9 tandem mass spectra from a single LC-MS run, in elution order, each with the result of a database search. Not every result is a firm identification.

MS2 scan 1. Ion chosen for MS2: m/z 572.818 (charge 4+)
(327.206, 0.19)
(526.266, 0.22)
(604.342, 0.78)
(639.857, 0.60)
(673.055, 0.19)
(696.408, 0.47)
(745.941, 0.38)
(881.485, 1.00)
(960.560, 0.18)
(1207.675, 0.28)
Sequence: GVDPAASQAVLAPTKPGKGPPSNK at M+1 - 0.60
Peak labels: y12++ = 604.342, y13++ = 639.857, y14++ = 696.408, y15++ = 745.941, y9 = 881.485, y12 = 1207.675

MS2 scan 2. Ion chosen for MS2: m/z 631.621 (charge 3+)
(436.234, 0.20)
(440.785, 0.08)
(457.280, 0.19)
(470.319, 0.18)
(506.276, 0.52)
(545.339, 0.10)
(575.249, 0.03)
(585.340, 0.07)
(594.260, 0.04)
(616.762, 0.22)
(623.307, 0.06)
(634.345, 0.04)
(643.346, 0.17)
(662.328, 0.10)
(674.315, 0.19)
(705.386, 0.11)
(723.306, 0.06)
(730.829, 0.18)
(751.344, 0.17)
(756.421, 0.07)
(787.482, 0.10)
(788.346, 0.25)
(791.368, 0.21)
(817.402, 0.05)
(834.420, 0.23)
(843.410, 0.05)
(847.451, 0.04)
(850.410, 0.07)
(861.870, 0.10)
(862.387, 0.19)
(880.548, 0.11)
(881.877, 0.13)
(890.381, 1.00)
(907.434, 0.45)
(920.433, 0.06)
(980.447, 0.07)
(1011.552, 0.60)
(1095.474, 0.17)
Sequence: IGFDLDHDEKD[-18.0106]SSYNR - 0.55; else IGFDLDHDEKDS[-18.0106]SYNR - 0.10; else IGFDLDHDEKDSS[-18.0106]YNR - 0.10; else IGFDLDHDE[-18.0106]KDSSYNR - 0.05
The site of the modification is ambiguous.
Peak labels for the first candidate: y10++ = 616.762, y6 = 723.306, y12++ = 730.829, y13++ = 788.346, y14++ = 861.870, y15-NH3++ = 881.877, y15++ = 890.381, y8 = 980.447, y9 = 1095.474

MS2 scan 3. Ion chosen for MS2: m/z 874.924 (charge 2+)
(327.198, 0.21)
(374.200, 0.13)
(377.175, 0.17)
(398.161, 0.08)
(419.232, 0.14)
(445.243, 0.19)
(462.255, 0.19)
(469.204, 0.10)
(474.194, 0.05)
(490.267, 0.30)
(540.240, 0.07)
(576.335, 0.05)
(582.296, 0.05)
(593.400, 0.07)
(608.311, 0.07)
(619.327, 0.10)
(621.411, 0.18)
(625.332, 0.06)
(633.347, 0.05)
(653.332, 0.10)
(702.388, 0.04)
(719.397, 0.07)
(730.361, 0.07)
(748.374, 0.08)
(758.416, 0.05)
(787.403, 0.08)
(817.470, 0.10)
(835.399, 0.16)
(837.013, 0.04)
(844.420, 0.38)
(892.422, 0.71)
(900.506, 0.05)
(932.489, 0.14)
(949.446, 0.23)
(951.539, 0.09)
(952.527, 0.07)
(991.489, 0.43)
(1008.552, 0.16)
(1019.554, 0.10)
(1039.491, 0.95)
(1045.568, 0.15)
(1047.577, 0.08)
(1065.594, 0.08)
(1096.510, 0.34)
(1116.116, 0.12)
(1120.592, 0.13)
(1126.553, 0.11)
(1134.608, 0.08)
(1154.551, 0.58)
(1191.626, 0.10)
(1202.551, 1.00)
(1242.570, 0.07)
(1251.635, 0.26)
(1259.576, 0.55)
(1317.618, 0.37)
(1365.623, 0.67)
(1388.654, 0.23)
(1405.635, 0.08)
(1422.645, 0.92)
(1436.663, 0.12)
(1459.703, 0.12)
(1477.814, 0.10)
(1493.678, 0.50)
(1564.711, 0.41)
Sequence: no reliable match

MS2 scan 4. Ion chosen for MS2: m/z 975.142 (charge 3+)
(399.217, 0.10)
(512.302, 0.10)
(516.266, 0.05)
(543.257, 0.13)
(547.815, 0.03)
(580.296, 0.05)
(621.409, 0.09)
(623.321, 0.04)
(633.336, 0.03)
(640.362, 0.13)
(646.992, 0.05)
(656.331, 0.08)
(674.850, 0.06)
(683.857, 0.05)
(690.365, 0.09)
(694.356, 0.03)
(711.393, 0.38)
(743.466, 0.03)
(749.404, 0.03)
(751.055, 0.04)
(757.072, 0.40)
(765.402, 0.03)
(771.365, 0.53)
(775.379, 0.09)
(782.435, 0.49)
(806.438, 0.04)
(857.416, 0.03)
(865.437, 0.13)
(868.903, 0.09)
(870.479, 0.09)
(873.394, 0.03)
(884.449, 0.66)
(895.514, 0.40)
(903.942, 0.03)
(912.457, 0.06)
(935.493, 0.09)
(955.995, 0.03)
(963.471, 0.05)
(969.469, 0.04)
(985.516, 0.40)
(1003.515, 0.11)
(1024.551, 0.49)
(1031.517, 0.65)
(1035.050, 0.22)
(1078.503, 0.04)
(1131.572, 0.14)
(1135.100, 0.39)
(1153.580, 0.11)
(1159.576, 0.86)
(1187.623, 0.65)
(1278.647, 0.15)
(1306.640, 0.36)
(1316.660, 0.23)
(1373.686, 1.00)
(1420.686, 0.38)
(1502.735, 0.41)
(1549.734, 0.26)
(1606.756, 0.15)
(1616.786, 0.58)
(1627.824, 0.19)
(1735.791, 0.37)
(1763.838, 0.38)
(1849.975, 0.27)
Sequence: ARAEDLDLFQFNEGEYELAAQLHSR at M+1 - 0.99
Peak labels: y3 = 399.217, y4 = 512.302, b9++ = 516.266, b5 = 543.257, b10++ = 580.296, y5-NH3 = 623.321, y5 = 640.362, b6 = 656.331, y6-NH3 = 694.356, y6 = 711.393, y7-NH3 = 765.402, b7 = 771.365, b13++ = 775.379, y7 = 782.435, b8 = 884.449, y8 = 895.514, y9 = 1024.551, b9 = 1031.517, b10 = 1159.576, y10 = 1187.623, a11 = 1278.647, b11 = 1306.640, y11 = 1316.660, y12 = 1373.686, b12 = 1420.686, y13 = 1502.735, b13 = 1549.734, b14 = 1606.756, y14 = 1616.786, b15 = 1735.791, y15 = 1763.838

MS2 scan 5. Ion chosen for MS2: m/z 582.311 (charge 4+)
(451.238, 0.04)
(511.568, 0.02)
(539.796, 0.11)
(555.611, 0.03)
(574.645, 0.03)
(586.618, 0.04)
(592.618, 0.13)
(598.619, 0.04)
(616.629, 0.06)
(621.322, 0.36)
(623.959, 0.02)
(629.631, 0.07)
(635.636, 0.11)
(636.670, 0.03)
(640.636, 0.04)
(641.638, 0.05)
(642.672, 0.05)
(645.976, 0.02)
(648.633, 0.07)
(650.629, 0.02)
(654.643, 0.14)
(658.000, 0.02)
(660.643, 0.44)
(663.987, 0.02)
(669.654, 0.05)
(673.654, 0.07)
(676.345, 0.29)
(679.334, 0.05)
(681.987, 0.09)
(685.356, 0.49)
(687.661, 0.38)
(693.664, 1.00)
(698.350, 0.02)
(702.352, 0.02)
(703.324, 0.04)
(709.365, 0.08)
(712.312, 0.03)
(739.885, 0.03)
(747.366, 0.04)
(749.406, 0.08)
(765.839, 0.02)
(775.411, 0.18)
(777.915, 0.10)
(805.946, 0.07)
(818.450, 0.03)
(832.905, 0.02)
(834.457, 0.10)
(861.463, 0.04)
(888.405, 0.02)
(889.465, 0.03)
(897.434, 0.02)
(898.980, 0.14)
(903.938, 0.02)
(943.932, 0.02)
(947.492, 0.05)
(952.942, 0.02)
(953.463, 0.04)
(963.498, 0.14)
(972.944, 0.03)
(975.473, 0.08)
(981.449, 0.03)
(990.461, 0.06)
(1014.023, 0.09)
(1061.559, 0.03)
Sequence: SLVTEELK[+57.0215]QYFRPEFLNR - 0.55; else SLVTEE[+57.0215]LKQYFRPEFLNR - 0.20
The site of the modification is ambiguous.
Peak labels for the first candidate: y8++ = 539.796, y9++ = 621.322, y14+++ = 642.672, y15+++ = 676.345, y10++ = 685.356, y16+++ = 709.365, y6 = 775.411, y11++ = 777.915, y12++ = 834.457, b14++ = 889.465, y13++ = 898.980, y14++ = 963.498, y15++ = 1014.023, y8-NH3 = 1061.559

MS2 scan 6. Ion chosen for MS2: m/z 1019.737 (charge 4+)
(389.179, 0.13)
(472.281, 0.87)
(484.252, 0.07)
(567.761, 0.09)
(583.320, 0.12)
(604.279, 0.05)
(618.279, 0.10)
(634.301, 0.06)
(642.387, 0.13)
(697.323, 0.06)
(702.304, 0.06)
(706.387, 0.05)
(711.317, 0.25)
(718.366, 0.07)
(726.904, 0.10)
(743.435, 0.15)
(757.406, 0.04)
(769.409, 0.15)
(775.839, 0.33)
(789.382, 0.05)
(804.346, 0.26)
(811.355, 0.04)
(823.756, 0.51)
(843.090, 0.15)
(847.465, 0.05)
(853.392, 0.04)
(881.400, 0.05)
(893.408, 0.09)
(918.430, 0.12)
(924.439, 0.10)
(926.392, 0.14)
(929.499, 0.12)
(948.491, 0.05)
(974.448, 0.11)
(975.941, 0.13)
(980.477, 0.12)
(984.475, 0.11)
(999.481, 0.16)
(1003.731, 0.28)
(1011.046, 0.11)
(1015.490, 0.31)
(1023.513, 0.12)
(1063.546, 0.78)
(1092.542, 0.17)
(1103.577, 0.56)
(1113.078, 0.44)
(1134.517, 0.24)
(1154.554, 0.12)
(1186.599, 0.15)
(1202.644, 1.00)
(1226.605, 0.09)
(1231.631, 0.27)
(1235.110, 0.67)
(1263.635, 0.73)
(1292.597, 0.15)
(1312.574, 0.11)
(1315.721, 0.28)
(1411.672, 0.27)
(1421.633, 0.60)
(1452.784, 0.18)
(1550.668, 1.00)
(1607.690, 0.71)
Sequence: GKEMSK[+57.0215]AESETGEEGPM[+15.9949]VTESDIQHIVSSWTGIPVEK - 0.20; else GK[+57.0215]EMSKAESETGEEGPM[+15.9949]VTESDIQHIVSSWTGIPVEK - 0.20; else GKE[+57.0215]MSKAESETGEEGPM[+15.9949]VTESDIQHIVSSWTGIPVEK - 0.10; else GKEM[+57.0215]SKAESETGEEGPM[+15.9949]VTESDIQHIVSSWTGIPVEK - 0.10
The site of the modification is ambiguous.
Peak labels for the first candidate: y4 = 472.281, b10++ = 567.761, b11++ = 618.279, y6 = 642.387, b13-H2O++ = 702.304, b13++ = 711.317, b6 = 718.366, y13++ = 726.904, y7 = 743.435, b14++ = 775.839, b7 = 789.382, b15++ = 804.346, y22+++ = 823.756, y15++ = 847.465, b8 = 918.430, b17++ = 926.392, y8 = 929.499, y17++ = 948.491, b18++ = 975.941, precursor-CH4SO++++ = 1003.731, precursor-NH3++++ = 1015.490, y19++ = 1063.546, y10 = 1103.577, y20++ = 1113.078, b10 = 1134.517, y21++ = 1186.599, y11 = 1202.644, y22-NH3++ = 1226.605, y23-CH4SO++ = 1231.631, y22++ = 1235.110, y23++ = 1263.635, b12 = 1292.597, b24++ = 1312.574, y12 = 1315.721, b13 = 1421.633, y13 = 1452.784, b14 = 1550.668, b15 = 1607.690

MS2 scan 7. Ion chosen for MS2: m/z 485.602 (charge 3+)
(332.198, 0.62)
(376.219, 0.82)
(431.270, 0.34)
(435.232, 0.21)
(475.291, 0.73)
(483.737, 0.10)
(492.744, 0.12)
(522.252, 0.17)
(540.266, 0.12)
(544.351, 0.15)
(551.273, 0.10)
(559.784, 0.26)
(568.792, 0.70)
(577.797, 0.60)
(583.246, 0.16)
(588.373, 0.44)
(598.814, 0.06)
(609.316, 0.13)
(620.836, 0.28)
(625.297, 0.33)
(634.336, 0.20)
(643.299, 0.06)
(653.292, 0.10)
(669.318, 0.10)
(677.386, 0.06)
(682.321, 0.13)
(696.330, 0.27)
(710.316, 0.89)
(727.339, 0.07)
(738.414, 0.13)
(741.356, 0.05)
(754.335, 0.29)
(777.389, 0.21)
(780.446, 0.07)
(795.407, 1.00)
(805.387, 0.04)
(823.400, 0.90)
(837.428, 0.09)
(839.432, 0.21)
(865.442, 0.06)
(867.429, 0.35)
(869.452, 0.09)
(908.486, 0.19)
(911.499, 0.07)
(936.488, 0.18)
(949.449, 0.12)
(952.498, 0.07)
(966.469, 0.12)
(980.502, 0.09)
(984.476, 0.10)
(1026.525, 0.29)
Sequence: VITLDMGLLVAGTK plus an aluminium ion in place of three protons (+23.958 Da), site not determined - 0.40
Peak labels: y4 = 376.219, y5 = 475.291, y6 = 588.373, b7 = 754.335, a8 = 839.432, b8 = 867.429, b9 = 980.502

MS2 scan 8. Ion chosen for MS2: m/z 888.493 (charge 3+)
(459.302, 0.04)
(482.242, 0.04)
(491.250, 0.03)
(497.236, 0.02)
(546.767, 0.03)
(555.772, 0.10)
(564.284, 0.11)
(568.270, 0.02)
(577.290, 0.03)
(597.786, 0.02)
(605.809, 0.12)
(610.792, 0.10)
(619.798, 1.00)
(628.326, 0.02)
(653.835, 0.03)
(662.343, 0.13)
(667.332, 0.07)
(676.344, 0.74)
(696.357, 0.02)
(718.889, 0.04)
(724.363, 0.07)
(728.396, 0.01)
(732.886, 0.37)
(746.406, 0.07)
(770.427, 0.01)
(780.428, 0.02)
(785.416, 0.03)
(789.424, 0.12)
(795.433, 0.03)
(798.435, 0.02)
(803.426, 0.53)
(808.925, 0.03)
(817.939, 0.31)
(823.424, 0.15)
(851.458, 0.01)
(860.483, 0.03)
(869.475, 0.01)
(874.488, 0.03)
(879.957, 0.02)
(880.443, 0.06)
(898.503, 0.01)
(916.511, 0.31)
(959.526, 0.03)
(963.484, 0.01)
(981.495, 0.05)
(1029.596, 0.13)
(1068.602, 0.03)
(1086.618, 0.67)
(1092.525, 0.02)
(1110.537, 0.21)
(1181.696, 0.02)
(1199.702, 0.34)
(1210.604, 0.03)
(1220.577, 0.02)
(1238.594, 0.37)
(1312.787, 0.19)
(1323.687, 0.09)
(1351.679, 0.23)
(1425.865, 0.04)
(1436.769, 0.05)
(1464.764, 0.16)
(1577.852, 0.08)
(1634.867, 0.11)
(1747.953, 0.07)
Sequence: EVLAKHLMLRPRQIEVWFQNR - 0.25
Peak labels: y4 = 564.284

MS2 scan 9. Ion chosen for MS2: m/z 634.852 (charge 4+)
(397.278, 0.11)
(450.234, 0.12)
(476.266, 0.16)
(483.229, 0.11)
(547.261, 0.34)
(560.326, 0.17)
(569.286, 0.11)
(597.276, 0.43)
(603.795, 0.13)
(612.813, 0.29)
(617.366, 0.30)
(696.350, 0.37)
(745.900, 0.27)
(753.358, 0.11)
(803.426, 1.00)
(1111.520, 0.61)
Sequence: [+27.9949]-LGHNFVGTEQILLGLIGEGTGIAAK - 0.35
Peak labels: b9-H2O++ = 483.229, b10-H2O++ = 547.261, a5 = 569.286, b5 = 597.276, b11-H2O++ = 603.795, b11++ = 612.813, y7 = 617.366, b6 = 696.350, b14-NH3++ = 745.900, b7 = 753.358, y9 = 803.426, b10 = 1111.520

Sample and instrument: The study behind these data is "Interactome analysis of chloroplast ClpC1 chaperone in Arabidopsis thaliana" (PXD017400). The sample is from Arabidopsis thaliana. Conditions of this sample: material: rosette leaf, StrepTactin affinity eluate. Peptides were generated by digestion with trypsin. Source instrument: Q Exactive.